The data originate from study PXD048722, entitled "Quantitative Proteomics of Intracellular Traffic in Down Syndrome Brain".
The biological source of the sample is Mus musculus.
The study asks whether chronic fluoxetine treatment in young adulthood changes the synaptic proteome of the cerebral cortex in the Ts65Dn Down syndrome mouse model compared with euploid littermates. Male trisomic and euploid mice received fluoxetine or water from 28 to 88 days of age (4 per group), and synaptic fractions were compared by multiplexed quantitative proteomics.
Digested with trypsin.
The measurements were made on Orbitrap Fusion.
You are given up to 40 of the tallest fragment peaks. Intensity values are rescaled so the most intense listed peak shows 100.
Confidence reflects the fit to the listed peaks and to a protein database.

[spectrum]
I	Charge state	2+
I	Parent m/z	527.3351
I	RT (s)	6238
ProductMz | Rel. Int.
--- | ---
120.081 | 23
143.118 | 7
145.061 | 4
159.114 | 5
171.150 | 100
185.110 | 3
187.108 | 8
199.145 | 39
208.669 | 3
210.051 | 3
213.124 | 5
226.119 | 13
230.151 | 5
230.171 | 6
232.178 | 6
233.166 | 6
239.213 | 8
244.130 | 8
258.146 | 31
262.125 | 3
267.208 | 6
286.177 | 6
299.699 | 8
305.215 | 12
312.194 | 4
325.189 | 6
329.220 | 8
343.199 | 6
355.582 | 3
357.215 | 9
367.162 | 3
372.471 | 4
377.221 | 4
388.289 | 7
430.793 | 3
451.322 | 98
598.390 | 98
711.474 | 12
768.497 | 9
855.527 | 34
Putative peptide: VVSGLFK(tmtpro) (near certain, 98%)
Modifications: a TMTpro tag on K7
Error: +0.2 ppm
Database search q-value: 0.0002
Organism: Mus musculus
Residues whose order the peaks leave open: none
Explained peaks: Imm-F 120.081, int(SG) 145.061, int(VS-CO) 159.114, a2 171.150, int(VS) 187.108, b2 199.145, int(VSG-H2O) 226.119, int(VSG) 244.130, int(SGL) 258.146, b3 286.177, whole tag 305.215, b4-H2O 325.189, b4 343.199, int(VSGL) 357.215, y1 451.322, y2 598.390, y3 711.474, y4 768.497, y5 855.527